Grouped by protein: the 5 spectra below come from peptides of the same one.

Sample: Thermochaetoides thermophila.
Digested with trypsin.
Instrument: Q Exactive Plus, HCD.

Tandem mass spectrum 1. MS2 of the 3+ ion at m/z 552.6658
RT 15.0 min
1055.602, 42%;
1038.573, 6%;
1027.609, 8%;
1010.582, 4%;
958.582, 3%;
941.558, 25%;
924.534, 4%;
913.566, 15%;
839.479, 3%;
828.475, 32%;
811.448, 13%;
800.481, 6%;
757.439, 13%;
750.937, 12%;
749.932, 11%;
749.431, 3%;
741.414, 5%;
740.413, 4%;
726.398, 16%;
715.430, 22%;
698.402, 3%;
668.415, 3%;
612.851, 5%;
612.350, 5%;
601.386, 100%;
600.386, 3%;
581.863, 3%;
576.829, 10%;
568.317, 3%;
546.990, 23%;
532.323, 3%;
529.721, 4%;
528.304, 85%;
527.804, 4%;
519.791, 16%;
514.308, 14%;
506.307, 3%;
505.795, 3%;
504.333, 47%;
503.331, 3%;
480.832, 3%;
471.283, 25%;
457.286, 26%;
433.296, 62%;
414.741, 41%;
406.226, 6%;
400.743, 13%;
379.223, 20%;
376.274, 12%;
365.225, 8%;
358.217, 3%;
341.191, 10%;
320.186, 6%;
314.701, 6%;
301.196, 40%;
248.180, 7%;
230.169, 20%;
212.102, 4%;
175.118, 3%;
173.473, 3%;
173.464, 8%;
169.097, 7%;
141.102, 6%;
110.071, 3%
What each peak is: 601.386 (y4+), 528.304 (b7++), 433.296 (y2+), 504.333 (y3+), 1055.602 (b7+), 414.741 (b5++), 301.196 (y4++), 828.475 (b5+), 471.283 (b6++), 941.558 (b6+), 546.990 (precursor-NH3+++), 715.430 (y5+), 230.169 (intact tag), 379.223 (b4++), 519.791 (b7-NH3++), 913.566 (a6+), 757.439 (b4+), 811.448 (b5-NH3+), 376.274 (y1+), 576.829 (b8++), 1027.609 (a7+), 169.097 (int(PA)), 800.481 (a5+), 406.226 (b5-NH3++), 1038.573 (b7-NH3+), 314.701 (b3++), 141.102 (int(PA-CO)), 612.851 (b9++ 13C), 612.350 (b9++), 740.413 (b4-NH3+), 212.102 (int(NP)), 1010.582 (y8-H2O+), 924.534 (b6-NH3+), 698.402 (y5-NH3+), 358.217 (y5++), 568.317 (b8-NH3++), 505.795 (y8-H2O++)
Proposed peptide: [+229.1629]-RIEEAINPAGK[+229.1629], probability 99%

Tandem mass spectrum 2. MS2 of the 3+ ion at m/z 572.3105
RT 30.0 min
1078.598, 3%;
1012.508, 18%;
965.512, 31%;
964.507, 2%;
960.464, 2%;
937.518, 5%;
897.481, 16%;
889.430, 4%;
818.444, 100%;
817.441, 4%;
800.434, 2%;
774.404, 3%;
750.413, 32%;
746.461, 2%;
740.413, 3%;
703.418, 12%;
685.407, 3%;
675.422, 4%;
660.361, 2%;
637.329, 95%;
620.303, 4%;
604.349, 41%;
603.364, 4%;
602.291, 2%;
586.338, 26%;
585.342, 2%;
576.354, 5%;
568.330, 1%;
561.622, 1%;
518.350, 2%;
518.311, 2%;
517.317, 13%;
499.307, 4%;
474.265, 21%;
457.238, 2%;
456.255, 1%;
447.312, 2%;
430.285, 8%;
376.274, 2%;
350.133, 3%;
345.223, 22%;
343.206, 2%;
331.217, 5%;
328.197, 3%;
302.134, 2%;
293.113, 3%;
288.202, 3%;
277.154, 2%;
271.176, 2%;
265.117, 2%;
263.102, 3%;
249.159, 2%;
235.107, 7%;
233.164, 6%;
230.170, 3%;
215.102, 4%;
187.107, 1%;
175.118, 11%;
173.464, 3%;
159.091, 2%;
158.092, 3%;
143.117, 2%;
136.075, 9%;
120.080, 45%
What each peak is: 818.444 (b6+), 637.329 (y5+), 120.080 (immonium F), 604.349 (b4+), 750.413 (y6+), 965.512 (b7+), 586.338 (b4-H2O+), 345.223 (y3+), 474.265 (y4+), 1012.508 (y8+), 897.481 (y7+), 517.317 (b3+), 703.418 (b5+), 175.118 (y1+), 136.075 (immonium Y), 430.285 (b2+), 235.107 (int(DF-CO)), 937.518 (a7+), 576.354 (a4+), 331.217 (b1+), 499.307 (b3-H2O+), 675.422 (a5+), 620.303 (y5-NH3+), 215.102 (int(VD)), 1078.598 (b8+), 263.102 (int(DF)), 328.197 (y3-NH3+), 158.092 (y1-NH3+), 350.133 (int(YEG)), 685.407 (b5-H2O+), 288.202 (y2+), 293.113 (int(YE)), 230.170 (intact tag), 249.159 (int(IY-CO)), 302.134 (int(SVD)), 265.117 (int(YE-CO)), 800.434 (b6-H2O+), 457.238 (y4-NH3+), 271.176 (y2-NH3+), 277.154 (int(IY)), 187.107 (int(VS)), 456.255 (y4-H2O+)
Proposed peptide: [+229.1629]-TVSSVDFIYEGLR, probability 99%

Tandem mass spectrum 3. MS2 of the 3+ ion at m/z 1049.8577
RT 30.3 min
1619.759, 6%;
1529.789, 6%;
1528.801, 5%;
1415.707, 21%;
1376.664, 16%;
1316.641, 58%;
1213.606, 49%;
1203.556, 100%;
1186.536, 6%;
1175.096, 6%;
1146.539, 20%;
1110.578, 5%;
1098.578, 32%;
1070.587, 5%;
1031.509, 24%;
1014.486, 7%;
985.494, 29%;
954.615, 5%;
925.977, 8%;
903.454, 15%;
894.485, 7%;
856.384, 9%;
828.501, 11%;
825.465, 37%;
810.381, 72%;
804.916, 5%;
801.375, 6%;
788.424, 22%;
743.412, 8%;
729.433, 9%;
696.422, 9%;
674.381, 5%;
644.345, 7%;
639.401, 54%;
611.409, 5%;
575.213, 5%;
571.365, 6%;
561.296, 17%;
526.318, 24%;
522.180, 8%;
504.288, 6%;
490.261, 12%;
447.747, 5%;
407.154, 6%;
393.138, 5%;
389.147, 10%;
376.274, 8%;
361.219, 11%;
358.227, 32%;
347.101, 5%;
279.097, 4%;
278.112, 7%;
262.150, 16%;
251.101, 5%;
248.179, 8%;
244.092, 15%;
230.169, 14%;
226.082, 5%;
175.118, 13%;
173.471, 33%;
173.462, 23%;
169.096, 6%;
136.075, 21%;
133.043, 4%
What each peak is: 1203.556 (y11+), 1316.641 (y12+), 639.401 (b4+), 1213.606 (b9+), 825.465 (b6+), 358.227 (b1+), 1098.578 (b8+), 985.494 (b7+), 526.318 (b3+), 1031.509 (y9+), 788.424 (y7+), 1415.707 (y13+), 136.075 (immonium Y), 1146.539 (y10+), 561.296 (y5+), 262.150 (y2+), 1376.664 (b10+), 903.454 (y8+), 244.092 (int(NE)), 230.169 (intact tag), 175.118 (y1+), 490.261 (y4+), 361.219 (y3+), 389.147 (int(C[+57.0215]ID)), 696.422 (b5+), 522.180 (int(DYNE)), 278.112 (int(YN)), 1014.486 (y9-NH3+), 407.154 (int(YNE)), 1186.536 (y11-NH3+), 169.096 (int(PA)), 1619.759 (b12+), 226.082 (int(NE-H2O)), 611.409 (a4+), 1528.801 (y14+), 674.381 (y6+), 251.101 (int(DY-CO)), 393.138 (int(DYN)), 1070.587 (a8+), 347.101 (int(GEC[+57.0215])), 133.043 (immonium C(cam)), 279.097 (int(DY))
Proposed peptide: [+229.1629]-QPAIGEC[+57.0215]IDYNELVLGDQDNLAEVSR, probability 90%

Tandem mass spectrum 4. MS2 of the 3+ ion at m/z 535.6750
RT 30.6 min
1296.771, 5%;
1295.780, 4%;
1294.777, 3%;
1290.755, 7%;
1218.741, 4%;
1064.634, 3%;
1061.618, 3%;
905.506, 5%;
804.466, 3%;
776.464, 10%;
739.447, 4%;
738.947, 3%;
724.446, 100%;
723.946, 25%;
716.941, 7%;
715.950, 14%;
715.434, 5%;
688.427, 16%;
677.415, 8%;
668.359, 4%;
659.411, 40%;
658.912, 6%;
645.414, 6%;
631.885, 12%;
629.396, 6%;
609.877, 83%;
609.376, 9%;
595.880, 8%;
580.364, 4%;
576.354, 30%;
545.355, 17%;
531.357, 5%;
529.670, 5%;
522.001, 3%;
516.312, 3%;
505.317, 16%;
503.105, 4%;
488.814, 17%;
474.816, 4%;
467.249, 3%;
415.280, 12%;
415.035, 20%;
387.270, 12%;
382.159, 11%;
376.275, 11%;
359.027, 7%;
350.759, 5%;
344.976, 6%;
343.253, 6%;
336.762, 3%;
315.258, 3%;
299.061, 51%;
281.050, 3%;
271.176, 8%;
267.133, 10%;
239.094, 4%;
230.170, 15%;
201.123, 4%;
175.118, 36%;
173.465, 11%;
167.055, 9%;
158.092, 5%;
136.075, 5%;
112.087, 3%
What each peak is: 609.877 (b6++), 659.411 (b7++), 175.118 (y1+), 545.355 (b5++), 488.814 (b4++), 230.170 (intact tag), 715.950 (b8++), 631.885 (y8++), 387.270 (y3+), 415.280 (b3++), 776.464 (y6+), 271.176 (y2-NH3+), 629.396 (y5+), 343.253 (b1+), 158.092 (y1-NH3+), 350.759 (b2++), 905.506 (y7+), 529.670 (precursor-H2O+++), 1218.741 (b6+), 516.312 (y4+), 112.087 (immonium R-NH3), 315.258 (a1+)
Proposed peptide: [+229.1629]-LK[+229.1629]EFIEVLR, probability 99%

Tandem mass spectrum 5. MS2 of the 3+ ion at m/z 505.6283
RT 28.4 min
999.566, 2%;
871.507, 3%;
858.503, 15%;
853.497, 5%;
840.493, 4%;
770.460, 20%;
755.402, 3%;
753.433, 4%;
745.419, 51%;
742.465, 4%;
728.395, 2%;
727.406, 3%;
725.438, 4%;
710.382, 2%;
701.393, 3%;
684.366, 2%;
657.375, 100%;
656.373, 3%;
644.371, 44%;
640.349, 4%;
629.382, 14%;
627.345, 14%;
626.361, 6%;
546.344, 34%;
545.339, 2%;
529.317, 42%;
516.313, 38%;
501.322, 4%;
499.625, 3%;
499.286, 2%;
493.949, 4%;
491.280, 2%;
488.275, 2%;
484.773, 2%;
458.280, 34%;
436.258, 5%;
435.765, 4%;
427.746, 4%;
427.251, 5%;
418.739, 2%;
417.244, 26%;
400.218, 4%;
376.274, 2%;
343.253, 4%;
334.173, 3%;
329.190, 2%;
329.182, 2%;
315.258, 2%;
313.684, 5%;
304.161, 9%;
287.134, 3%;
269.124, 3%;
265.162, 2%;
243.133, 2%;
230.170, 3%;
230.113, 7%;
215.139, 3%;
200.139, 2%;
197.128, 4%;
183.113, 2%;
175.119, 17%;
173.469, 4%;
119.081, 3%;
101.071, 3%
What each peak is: 657.375 (b4+), 745.419 (y6+), 644.371 (y5+), 529.317 (b3+), 516.313 (y4+), 458.280 (b2+), 417.244 (y3+), 770.460 (b5+), 175.119 (y1+), 858.503 (y7+), 629.382 (a4+), 627.345 (y5-NH3+), 304.161 (y2+), 230.113 (int(TQ)), 626.361 (y5-H2O+), 853.497 (b6-H2O+), 313.684 (y5-H2O++), 742.465 (a5+), 400.218 (y3-NH3+), 343.253 (b1+), 501.322 (a3+), 640.349 (b4-NH3+), 840.493 (y7-H2O+), 197.128 (int(LT-H2O)), 753.433 (b5-NH3+), 215.139 (int(LT)), 871.507 (b6+), 287.134 (y2-NH3+), 499.625 (precursor-H2O+++), 101.071 (immonium Q), 727.406 (y6-H2O+), 230.170 (intact tag), 999.566 (b7+), 243.133 (int(LE)), 728.395 (y6-NH3+), 329.182 (int(TQV)), 499.286 (y4-NH3+), 315.258 (a1+)
Proposed peptide: [+229.1629]-LDAQLTQVLER, probability 99%

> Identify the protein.
Acetyl-CoA carboxylase-like protein (CTHT_0021690, G0S3L5, Chaetomium thermophilum).